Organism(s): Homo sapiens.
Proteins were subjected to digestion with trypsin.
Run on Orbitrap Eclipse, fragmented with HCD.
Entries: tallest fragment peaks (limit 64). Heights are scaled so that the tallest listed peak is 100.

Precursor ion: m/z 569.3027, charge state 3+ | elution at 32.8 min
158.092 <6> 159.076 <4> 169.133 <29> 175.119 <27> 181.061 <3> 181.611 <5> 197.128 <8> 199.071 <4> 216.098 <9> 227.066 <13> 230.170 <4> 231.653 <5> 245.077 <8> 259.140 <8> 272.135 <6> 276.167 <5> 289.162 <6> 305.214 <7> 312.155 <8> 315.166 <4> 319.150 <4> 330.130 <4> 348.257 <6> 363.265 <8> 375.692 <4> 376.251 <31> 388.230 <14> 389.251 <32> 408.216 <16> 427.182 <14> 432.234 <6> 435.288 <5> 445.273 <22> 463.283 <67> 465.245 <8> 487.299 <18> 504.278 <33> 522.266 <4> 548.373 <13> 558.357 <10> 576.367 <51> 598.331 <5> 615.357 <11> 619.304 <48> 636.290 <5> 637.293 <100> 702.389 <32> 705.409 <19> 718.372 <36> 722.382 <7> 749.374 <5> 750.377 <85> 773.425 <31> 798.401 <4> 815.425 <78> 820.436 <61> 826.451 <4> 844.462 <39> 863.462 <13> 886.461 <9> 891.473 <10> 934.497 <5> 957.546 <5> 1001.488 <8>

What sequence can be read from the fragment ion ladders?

The precursor sits at m/z 569.3027 with charge 3+, so the neutral mass is 1704.886 Da.

y series | from C-terminus | start H2O + H+ (19.018):
y1 175.119: +156.101 = R
y2 276.167: +101.048 = T
y3 389.251: +113.084 = L/I
y4 504.278: +115.027 = D
y5 619.304: +115.026 = D
y6 718.372: +99.068 = V
y7 815.425: +97.053 = P
y8 886.461: +71.036 = A
y9 1001.488: +115.027 = D
From the last y ion to the intact peptide (MH+): 704.41 = a gap, left open

b ions: N-terminus first, starting mass one proton (1.007):
b1 376.251: +375.244 = A with the terminal +304.21
b2 463.283: +87.032 = S
b3 576.367: +113.084 = L/I
b4 705.409: +129.042 = E
b5 820.436: +115.027 = D
b6 891.473: +71.037 = A

The spectrum is assigned to (tmtpro)-ASLEDAPVDDLTR, calculated mass 1704.885 Da. These steps cannot tell L from I.

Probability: 99%
Fragment ions:
- y1-NH3, 158.092
- internal PV-CO, 169.133
- y1, 175.119
- internal PV, 197.128
- internal ED-H2O, 227.066
- internal ED, 245.077
- y2-NH3, 259.140
- y2, 276.167
- intact tag, 305.214
- internal PVD, 312.155
- internal VDD, 330.130
- a1, 348.257
- b1, 376.251
- y3, 389.251
- y7²⁺, 408.216
- internal PVDD, 427.182
- a2, 435.288
- b2-H2O, 445.273
- b2, 463.283
- y4, 504.278
- a3, 548.373
- b3-H2O, 558.357
- b3, 576.367
- y5, 619.304
- b4, 705.409
- y6, 718.372
- y7-NH3, 798.401
- y7, 815.425
- b5, 820.436
- y8, 886.461
- b6, 891.473
- y9, 1001.488
Probably mixed in: (tmtpro)-C(cam)GDLLAASQVVNR (3+, m/z 569.64): y2 289.162, y3 388.230, y4 487.299, b2 522.266, y5 615.357, b3 637.293, y6 702.389, b4 750.377, y7 773.425, y8 844.462, b5 863.462, b6 934.497, y9 957.546